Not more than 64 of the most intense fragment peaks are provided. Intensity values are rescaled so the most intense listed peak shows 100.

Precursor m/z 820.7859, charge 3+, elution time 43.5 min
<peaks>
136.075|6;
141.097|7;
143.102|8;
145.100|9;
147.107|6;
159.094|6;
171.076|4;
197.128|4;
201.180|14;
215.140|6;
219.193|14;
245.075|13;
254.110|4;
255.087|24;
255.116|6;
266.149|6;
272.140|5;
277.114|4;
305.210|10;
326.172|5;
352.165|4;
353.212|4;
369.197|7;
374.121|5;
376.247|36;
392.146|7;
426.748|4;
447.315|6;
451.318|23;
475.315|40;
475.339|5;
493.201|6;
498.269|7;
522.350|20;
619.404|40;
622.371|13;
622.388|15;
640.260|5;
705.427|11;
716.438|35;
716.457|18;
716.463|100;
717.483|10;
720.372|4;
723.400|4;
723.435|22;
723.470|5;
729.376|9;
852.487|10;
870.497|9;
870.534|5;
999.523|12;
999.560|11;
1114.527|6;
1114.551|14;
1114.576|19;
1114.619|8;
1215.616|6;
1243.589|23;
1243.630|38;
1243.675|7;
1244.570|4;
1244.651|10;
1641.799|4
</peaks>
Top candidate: [iTRAQ8plex]-AVFTFEDEITSTVPPAK[iTRAQ8plex] 0.99
PTMs: an iTRAQ 8-plex tag on the N-terminus and an iTRAQ 8-plex tag on K17 | Elemental formula: C99[13C]14H178N24[15N]2O34 | Error: -2.0 ppm | Observed mass: 2459.336 Da
Fragment matches:
VP internal 197.128
IT internal 215.140
ED internal 245.075
PPA internal 266.149
whole tag 305.210
EDE internal 374.121
b1 376.247
FED internal 392.146
a2 447.315
y1 451.318
b2 475.315
y2 522.350
y3 619.404
b3 622.388
b4-H2O 705.427
y4 716.463
b4 723.435
b5-H2O 852.487
b5 870.497
b6 999.560
b7 1114.576
a8 1215.616
b8 1243.630

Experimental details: Species of origin: Arachis hypogaea. Sample conditions: run type: fraction series; material: shell; extract: high-pH reversed-phase peptide fraction; itraq channels: mixed treatment conditions. The digest was prepared with trypsin. These spectra were measured on TripleTOF 5600.